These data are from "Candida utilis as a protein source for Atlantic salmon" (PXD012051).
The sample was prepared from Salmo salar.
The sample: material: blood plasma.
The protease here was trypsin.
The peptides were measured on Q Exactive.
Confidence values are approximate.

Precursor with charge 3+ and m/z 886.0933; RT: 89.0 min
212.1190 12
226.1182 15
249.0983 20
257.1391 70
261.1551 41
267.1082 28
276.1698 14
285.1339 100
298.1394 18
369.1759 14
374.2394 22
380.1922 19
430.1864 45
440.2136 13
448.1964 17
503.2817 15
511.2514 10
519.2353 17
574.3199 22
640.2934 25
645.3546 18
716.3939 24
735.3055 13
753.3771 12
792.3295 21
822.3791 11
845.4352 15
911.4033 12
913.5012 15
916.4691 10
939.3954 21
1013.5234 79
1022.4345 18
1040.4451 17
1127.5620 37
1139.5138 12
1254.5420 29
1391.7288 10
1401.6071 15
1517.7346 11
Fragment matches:
y2: 261.1551
y3: 374.2394
y4: 503.2817
y5: 574.3199
y6: 645.3546
y7: 716.3939
y8: 845.4352
y9: 916.4691
y10: 1013.5234
y11: 1127.5620
b2: 285.1339
b3: 448.1964
b4: 519.2353
b6: 735.3055
b7: 792.3295
b8: 939.3954
b9: 1040.4451
b10: 1139.5138
b11: 1254.5420
b12: 1401.6071
b14++: 822.3791
b3-H2O: 430.1864
b9-H2O: 1022.4345
a2: 257.1391
a8: 911.4033
internal FK: 276.1698
internal PAE: 298.1394
internal PAEA: 369.1759
internal PAEAA: 440.2136
internal PAEAAA: 511.2514
Match: HFYASEGFTVDFKNPAEAAAEINK
Reliability: 99%
Modifications: none | Chemical formula: C121H174N30O38 | Calculated mass: 2655.2605 Da | Explained intensity: 82% | Precursor neutral mass: 2655.258 Da | Order taken from the database: H1-F2, S5-E6, N23-K24